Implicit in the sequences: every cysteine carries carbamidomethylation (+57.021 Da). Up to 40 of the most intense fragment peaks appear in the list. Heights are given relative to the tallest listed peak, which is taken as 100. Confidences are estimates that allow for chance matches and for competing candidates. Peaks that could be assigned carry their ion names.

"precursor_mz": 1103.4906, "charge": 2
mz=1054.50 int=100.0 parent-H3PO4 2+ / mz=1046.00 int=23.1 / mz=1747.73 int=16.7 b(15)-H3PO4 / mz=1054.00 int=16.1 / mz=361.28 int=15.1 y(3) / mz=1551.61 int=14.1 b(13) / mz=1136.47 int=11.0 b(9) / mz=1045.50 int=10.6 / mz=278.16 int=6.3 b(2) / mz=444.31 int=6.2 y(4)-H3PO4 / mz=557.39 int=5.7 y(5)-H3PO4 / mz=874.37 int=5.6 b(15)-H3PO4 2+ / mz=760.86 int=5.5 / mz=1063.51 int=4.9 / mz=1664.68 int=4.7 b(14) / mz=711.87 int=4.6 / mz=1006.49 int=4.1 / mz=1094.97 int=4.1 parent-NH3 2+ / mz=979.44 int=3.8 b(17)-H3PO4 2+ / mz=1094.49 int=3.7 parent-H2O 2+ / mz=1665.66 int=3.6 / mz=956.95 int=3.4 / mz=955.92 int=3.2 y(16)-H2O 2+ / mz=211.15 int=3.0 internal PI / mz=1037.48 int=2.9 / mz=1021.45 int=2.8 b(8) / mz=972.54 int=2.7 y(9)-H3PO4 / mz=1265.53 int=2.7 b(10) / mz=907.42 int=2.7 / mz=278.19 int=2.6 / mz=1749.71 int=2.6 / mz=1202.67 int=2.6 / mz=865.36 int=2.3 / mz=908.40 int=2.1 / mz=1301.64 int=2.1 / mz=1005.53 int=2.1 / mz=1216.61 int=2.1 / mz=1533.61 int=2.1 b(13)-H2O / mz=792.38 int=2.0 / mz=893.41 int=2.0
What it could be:
* R[Label:13C(6)]DHANYEEDENGDIT[Phospho]PIK[Label:2H(4)] (confidence 0.99)
Elemental formula: C82[13C]6H131[2H]4N26O38P
Precursor mass error: +2.1 ppm
Share of listed intensity explained: 67%
Bond coverage: 7 of 17
Species: Homo sapiens
Observed mass: 2204.967 Da
Order not shown by the fragments: R1-D2, H3-E8, N11-D13, P16-K18

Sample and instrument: The origin of the sample is Homo sapiens. Conditions of this sample: strain: Jurkat (CD22BBz CAR clone) co-incubated with NALM6; material: cells; time: 15 min co-incubation; extract: phosphopeptides (TiO2 and Fe-NTA enrichment); fraction: high pH fraction 5. The proteins had been digested by trypsin. The instrument was Q Exactive HF-X, and the fragmentation method was HCD.